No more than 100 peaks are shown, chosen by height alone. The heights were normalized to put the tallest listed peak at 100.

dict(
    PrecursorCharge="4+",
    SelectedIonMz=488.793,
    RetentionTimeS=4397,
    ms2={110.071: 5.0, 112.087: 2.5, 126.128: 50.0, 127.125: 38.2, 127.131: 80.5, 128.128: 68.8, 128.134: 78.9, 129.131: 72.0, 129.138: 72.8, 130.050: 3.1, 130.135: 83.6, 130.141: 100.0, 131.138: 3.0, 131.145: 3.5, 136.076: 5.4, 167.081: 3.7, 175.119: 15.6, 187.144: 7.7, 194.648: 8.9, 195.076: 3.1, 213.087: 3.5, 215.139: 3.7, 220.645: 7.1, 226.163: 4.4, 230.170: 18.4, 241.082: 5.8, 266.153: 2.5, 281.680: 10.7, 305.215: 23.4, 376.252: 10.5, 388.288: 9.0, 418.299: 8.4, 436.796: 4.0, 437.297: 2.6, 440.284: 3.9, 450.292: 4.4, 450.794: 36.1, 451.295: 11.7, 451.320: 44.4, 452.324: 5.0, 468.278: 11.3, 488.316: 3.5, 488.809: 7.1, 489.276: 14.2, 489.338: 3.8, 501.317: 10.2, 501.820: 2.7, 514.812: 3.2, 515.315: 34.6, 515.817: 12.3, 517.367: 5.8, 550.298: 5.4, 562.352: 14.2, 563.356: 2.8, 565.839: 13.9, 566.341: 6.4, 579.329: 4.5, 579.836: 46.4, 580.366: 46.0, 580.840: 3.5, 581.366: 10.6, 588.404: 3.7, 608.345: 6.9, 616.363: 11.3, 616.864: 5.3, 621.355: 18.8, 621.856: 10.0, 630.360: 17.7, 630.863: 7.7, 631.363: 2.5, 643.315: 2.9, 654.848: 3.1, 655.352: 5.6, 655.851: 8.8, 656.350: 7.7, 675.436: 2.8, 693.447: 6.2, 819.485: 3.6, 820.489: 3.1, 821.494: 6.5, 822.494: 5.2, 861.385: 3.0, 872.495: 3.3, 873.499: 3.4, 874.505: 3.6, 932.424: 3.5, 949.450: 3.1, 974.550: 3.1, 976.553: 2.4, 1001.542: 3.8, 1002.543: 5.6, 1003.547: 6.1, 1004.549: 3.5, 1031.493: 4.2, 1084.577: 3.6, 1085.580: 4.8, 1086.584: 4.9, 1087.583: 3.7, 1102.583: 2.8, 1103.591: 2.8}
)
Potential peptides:
1. (+304.21)-YK(+304.21)EETIEK(+304.21), 99%
Modified residues: a TMTpro tag on the N-terminus, a TMTpro tag on K2 and a TMTpro tag on K8
Formula: C70[13C]21H149N13[15N]6O26
Theoretical neutral mass: 1951.1448 Da
Matched intensity: 75%
Bonds covered: 7 of 7
Organism: Homo sapiens
Order not shown by the fragments: none
Ions assigned:
126.128,reporter
127.125,reporter
127.131,reporter
128.128,reporter
128.134,reporter
129.131,reporter
129.138,reporter
130.135,reporter
130.141,reporter
131.138,reporter
131.145,reporter
136.076,Y immonium
187.144,internal-TI-CO
215.139,internal-TI
226.163,y1 2+
281.680,y2-H2O 2+
305.215,cleaved tag
440.284,a1
450.794,b2 2+
451.295,b2 2+ M+1
451.320,y1
452.324,y1 M+1
468.278,b1
515.315,b3 2+
515.817,b3 2+ M+1
562.352,y2-H2O
563.356,y2-H2O M+1
579.836,b4 2+
580.366,y2
581.366,y2 M+1
621.355,b5-H2O 2+
621.856,b5-H2O 2+ M+1
630.360,b5 2+
630.863,b5 2+ M+1
631.363,b5 2+ M+2
675.436,y3-H2O
693.447,y3

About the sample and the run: This one is from Homo sapiens. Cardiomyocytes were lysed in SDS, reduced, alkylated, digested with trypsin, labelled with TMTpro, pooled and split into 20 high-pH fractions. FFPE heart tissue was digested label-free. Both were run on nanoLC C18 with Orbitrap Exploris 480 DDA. The proteins were cleaved with trypsin. The instrument in this experiment was Orbitrap Exploris 480; ions were fragmented by HCD.